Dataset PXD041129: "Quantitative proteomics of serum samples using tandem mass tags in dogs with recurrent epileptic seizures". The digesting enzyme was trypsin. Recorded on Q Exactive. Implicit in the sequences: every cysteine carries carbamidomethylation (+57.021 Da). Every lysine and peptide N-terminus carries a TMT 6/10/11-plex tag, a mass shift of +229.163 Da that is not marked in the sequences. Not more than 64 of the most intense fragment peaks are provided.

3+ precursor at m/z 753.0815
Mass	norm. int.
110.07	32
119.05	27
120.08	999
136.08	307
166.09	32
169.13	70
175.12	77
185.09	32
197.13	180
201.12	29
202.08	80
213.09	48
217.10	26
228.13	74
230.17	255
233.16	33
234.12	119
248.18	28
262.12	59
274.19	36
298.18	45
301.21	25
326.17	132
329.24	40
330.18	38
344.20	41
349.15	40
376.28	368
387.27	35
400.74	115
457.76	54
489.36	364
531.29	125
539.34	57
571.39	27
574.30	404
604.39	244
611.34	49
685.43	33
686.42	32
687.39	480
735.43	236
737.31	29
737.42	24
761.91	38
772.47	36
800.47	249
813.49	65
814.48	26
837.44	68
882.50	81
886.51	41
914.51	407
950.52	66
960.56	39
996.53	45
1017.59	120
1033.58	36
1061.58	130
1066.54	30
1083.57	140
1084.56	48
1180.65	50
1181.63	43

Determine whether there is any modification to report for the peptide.
The answer is no.

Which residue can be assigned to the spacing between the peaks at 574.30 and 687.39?
The two peaks differ by 113.09; this matches leucine or isoleucine (L/I), residue mass 113.08.

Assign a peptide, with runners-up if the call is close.
AGTDLLNFLSNFMDLK - high

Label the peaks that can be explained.
120.08 = immonium F | 201.12 = int LS | 202.08 = int SN | 228.13 = int LN | 230.17 = intact tag | 234.12 = int NF-CO | 262.12 = int NF | 301.21 = b1+ | 349.15 = int SNF | 376.28 = y1+ | 489.36 = y2+ | 574.30 = b4+ | 604.39 = y3+ | 687.39 = b5+ | 735.43 = y4+ | 772.47 = a6+ | 800.47 = b6+ | 882.50 = y5+ | 914.51 = b7+ | 996.53 = y6+ | 1061.58 = b8+ | 1066.54 = y7-NH3+ | 1083.57 = y7+

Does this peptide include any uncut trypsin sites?
Zero missed sites.